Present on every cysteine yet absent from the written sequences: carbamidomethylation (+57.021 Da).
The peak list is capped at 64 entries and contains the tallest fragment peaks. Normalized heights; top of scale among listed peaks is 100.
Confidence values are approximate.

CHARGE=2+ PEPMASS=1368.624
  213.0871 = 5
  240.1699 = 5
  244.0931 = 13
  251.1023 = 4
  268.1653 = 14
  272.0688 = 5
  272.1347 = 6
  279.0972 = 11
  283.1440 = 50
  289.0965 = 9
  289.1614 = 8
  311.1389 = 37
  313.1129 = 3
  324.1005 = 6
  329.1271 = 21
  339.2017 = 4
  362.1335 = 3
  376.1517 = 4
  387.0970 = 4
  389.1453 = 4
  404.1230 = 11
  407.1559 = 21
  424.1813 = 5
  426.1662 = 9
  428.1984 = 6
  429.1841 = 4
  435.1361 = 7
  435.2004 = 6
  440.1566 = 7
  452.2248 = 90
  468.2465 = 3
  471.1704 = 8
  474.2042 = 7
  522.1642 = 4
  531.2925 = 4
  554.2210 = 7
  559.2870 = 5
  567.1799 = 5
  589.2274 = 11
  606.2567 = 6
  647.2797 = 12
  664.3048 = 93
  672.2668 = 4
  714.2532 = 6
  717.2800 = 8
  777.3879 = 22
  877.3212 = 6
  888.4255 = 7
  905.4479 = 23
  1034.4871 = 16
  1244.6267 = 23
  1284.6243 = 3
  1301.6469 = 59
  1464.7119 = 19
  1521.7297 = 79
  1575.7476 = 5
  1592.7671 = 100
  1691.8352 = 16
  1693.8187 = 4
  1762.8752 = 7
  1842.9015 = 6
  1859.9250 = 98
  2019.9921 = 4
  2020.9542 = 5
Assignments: y2+ at 289.1614 | y3+ at 452.2248 | y5+ at 664.3048 | y6+ at 777.3879 | y7+ at 905.4479 | y8+ at 1034.4871 | y10+ at 1244.6267 | y11+ at 1301.6469 | y12+ at 1464.7119 | y13+ at 1521.7297 | y14+ at 1592.7671 | y15+ at 1691.8352 | y16+ at 1762.8752 | y17+ at 1859.9250 | b2+ at 311.1389 | b3+ at 474.2042 | b4+ at 589.2274 | b5+ at 717.2800 | b6+ at 877.3212 | y2-NH3+ at 272.1347 | y3-NH3+ at 435.2004 | y5-NH3+ at 647.2797 | y7-NH3+ at 888.4255 | y11-NH3+ at 1284.6243 | y14-NH3+ at 1575.7476 | y17-NH3+ at 1842.9015 | a2+ at 283.1440 | int(PD) at 213.0871 | int(DQ) at 244.0931 | int(YD-CO) at 251.1023 | int(PAV) at 268.1653 | int(YD) at 279.0972 | int(QC) at 289.0965 | int(CPA) at 329.1271 | int(QLP) at 339.2017 | int(PDY) at 376.1517 | int(DQC) at 404.1230 | int(YDQ) at 407.1559 | int(FYD) at 426.1662 | int(CPAV) at 428.1984 | int(PIEQ) at 468.2465 | int(FYDQ) at 554.2210 | int(PAVAGY) at 559.2870
Leading candidate: YFYDQCPAVAGYGPIEQLPDYNR
Match probability: 99%
PTMs: only the fixed ones
Formula: C125H174N30O38S
Matched intensity: 90%
Bond coverage: 18 of 22
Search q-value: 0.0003
Protein: Cytochrome b-c1 complex subunit 1, mitochondrial (Uqcrc1, Q9CZ13)
Protein positions: 448-470
Stretches of unproven order: Y1-F2, P14-I15, P19-D20, N22-R23

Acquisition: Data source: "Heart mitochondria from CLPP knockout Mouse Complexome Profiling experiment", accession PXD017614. The origin of the sample is Mus musculus. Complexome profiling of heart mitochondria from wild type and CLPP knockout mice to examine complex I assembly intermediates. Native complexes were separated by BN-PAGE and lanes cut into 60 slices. The sample: material: heart mitochondria; extract: digitonin, BN-PAGE gel slices. Proteins were digested with trypsin. Acquired on Q Exactive. These are deconvoluted peaks, so an ion of higher charge, the precursor included, can appear at its 1+ m/z.